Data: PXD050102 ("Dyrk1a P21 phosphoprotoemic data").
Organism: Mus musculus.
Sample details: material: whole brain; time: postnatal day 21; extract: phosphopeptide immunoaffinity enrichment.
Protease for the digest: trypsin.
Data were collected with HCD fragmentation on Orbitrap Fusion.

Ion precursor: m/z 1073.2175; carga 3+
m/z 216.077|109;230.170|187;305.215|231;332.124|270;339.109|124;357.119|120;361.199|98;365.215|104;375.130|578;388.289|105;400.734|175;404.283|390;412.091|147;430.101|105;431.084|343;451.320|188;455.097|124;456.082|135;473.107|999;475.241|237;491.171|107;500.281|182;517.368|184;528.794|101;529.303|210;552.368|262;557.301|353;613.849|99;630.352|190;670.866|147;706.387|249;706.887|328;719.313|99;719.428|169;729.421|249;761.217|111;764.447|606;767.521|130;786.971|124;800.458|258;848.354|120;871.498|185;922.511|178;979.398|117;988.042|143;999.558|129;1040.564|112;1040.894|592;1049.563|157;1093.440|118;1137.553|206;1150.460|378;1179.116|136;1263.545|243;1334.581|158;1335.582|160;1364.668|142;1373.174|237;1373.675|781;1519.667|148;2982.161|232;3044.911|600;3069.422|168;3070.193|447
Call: (+304.21)-VISDSESDIGGS(+79.97)DVEFK(+304.21)PDTK(+304.21)
P(correct): 65%
Also possible: (+304.21)-VISDS(+79.97)ESDIGGSDVEFK(+304.21)PDTK(+304.21) - 15%; (+304.21)-VISDSES(+79.97)DIGGSDVEFK(+304.21)PDTK(+304.21) - 5%
These differ only in where the modification sits.
Taxon: Mus musculus; Measured neutral mass: 3216.631 Da
Assigned peaks for the leading candidate: 451.320 y1 | 552.368 y2 | 764.447 y4 | 404.283 b1 | 517.368 b2 | 719.428 b4 | 1137.553 b8 | 1049.563 y14-98(2+) | 1040.564 parent-98(3+) | 305.215 intact tag